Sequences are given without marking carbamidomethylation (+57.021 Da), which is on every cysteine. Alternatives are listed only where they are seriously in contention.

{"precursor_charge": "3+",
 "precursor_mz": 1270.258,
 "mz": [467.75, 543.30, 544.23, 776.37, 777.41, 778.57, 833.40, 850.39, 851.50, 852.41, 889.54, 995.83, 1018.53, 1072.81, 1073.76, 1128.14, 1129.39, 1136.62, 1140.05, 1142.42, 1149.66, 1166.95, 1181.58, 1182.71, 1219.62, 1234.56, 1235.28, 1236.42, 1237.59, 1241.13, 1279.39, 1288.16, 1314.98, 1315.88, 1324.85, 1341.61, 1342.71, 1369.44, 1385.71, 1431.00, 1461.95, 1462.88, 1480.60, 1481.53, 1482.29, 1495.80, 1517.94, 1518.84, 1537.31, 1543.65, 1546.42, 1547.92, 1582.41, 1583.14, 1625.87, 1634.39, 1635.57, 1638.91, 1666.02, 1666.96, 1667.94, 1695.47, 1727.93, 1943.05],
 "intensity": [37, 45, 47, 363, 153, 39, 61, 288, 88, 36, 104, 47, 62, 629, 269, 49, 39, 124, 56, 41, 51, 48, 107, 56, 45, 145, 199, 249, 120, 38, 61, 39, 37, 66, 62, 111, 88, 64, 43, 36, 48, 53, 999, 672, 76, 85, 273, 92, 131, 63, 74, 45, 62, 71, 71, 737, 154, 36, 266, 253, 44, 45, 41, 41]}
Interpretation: QNNWPPLPSFCPVQPCFFQDISMEIPQEFQK (90%)
Calculated mass: 3807.7524 Da; Explained intensity: 44%; Bond coverage: 11 of 30; Protein: Secretory carrier-associated membrane protein 3 (SCAMP3, O14828); Observed mass: 3807.752 Da
Fragment assignments: b4 (543.30); y6 (776.37); y6 13C (777.41); b7 (850.39); b7 13C (851.50); y7 (889.54); y8 (1018.53); y17++ (1072.81); y18++ (1136.62); y9 (1149.66); b10 (1181.58); b10 13C (1182.71); y10-NH3 (1219.62); y20++ (1234.56); y10 (1236.42); y10 13C (1237.59); b11 (1341.61); b11 13C (1342.71); y24++ (1480.60)

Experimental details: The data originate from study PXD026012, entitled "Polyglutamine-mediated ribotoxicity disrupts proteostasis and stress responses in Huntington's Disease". Species in the dataset: Homo sapiens and Mus musculus. The sample: method: CID, ion trap MS/MS peak list (MaxQuant). Proteins were proteolysed with trypsin. Expect fragment mass errors of up to 0.5 m/z.